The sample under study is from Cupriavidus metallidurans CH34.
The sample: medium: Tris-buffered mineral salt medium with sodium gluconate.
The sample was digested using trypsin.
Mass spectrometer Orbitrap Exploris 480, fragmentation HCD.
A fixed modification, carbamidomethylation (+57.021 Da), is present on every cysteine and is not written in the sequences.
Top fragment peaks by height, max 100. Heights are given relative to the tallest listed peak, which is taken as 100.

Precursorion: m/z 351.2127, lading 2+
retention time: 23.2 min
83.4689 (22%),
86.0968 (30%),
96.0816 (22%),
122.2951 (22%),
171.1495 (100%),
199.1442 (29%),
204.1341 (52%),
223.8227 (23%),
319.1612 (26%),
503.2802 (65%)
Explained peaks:
171.1495 → a2
503.2802 → y5
204.1341 → y2
86.0968 → imm L/I
199.1442 → b2
319.1612 → y3
Call: VVLADGK
Confidence: fairly confident
Elemental formula: C31H56N8O10; Calculated monoisotopic mass: 700.4119 Da; Matched intensity: 77%; Backbone bonds with an ion: 3 of 6; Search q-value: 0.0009; Protein: Electron transfer flavoprotein subunit beta (etfB, Q1LQF3); Residues whose order the peaks leave open: L3-A4, G6-K7